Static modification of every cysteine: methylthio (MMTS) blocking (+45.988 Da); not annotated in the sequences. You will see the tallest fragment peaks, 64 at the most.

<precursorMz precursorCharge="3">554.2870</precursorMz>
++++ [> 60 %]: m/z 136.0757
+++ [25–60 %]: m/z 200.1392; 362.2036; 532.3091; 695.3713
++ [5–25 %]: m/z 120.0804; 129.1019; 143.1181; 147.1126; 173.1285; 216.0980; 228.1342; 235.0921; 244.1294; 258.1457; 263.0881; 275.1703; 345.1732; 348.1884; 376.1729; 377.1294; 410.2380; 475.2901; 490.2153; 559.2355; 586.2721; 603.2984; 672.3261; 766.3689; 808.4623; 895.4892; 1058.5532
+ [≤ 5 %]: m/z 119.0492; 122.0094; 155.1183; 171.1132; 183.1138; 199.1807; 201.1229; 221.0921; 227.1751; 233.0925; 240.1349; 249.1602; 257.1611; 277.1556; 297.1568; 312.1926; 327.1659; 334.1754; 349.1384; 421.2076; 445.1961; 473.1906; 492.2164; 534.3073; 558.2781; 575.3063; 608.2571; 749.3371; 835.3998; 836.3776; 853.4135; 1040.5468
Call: NLCLLYSLYGISQK - 0.99
PTMs: only the fixed ones
Chemical formula: C75H121N17O21S2
Share of listed intensity explained: 87%
Cleavages seen: 12 of 13
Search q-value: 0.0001
Protein: Peroxisomal acyl-coenzyme A oxidase 1 (Acox1, P07872)
Residues: 557-570
Precursor neutral mass: 1659.839 Da
What each peak is: 147.1126 is y1, 275.1703 is y2, 362.2036 is y3, 475.2901 is y4, 532.3091 is y5, 695.3713 is y6, 348.1884 is y6²⁺, 808.4623 is y7, 895.4892 is y8, 1058.5532 is y9, 228.1342 is b2, 377.1294 is b3, 490.2153 is b4, 603.2984 is b5, 766.3689 is b6, 129.1019 is y1-H2O, 257.1611 is y2-H2O, 258.1457 is y2-NH3, 345.1732 is y3-NH3, 1040.5468 is y9-H2O, 473.1906 is b4-NH3, 586.2721 is b5-NH3, 749.3371 is b6-NH3, 200.1392 is a2, 349.1384 is a3, 575.3063 is a5, 143.1181 is int GI-CO, 171.1132 is int GI, 173.1285 is int SL-CO, 183.1138 is int SL-H2O, 199.1807 is int LL-CO, 201.1229 is int SL, 216.0980 is int SQ, 221.0921 is int YG, 227.1751 is int LL, 235.0921 is int LC-CO, 249.1602 is int LY-CO, 263.0881 is int LC, 277.1556 is int LY, 334.1754 is int LYG, 376.1729 is int LCL, 421.2076 is int SLYG, 136.0757 is imm. Y

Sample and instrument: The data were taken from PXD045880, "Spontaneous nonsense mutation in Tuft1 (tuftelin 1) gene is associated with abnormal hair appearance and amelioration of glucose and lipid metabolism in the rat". The sample under study is from Rattus norvegicus. Recorded for this sample: strain: BXH6 recombinant inbred; material: liver; genotype: Tuft1 nonsense mutant. Protein digestion was performed with trypsin. Setup: Orbitrap Exploris 480, HCD.